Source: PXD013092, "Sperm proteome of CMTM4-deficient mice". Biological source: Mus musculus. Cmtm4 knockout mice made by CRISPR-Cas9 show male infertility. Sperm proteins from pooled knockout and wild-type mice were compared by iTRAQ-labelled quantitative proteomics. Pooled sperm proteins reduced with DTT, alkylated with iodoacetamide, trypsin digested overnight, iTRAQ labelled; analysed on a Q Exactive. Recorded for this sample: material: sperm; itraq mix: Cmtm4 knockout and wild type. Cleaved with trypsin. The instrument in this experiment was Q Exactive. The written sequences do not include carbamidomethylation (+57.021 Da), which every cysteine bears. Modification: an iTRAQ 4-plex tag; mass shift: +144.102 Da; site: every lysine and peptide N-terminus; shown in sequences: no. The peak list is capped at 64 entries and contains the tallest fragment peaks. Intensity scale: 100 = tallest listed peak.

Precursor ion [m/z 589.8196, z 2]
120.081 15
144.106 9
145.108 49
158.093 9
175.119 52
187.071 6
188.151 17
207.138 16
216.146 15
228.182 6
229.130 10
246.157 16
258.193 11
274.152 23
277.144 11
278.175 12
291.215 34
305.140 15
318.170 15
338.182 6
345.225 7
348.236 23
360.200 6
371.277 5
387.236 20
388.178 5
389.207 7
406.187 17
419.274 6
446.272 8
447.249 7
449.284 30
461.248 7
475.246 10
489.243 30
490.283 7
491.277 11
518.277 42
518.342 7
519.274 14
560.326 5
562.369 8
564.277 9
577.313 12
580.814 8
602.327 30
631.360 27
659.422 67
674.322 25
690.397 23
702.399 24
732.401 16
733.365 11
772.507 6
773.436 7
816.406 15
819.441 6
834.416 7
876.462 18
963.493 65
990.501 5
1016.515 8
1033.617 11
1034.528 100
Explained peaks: 963.49 y9 | 175.12 y1 | 145.11 whole tag | 489.24 b4 | 602.33 b5 | 690.40 y6 | 876.46 y8 | 188.15 a1 | 246.16 y2 | 216.15 b1 | 816.41 b7-18 | 577.31 y5 | 733.37 b6 | 229.13 y2-17 | 158.09 y1-17 | 446.27 y4 | 580.81 parent-18^2+ | 461.25 a4 | 345.23 y3 | 834.42 b7 | 360.20 b3 | 819.44 y7
Leading candidate: ASGELMTVAR (prob. 99%)
Chemical formula: C46[13C]3H87N14[15N]O16S | Theoretical neutral mass: 1177.6247 Da | Mass error: -0.0 ppm | Explained intensity: 37% | Cleavages seen: 9 of 9 | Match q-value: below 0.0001 | From protein: Glutamate--cysteine ligase catalytic subunit (Gclc, P97494) | Residues the ladder does not order: none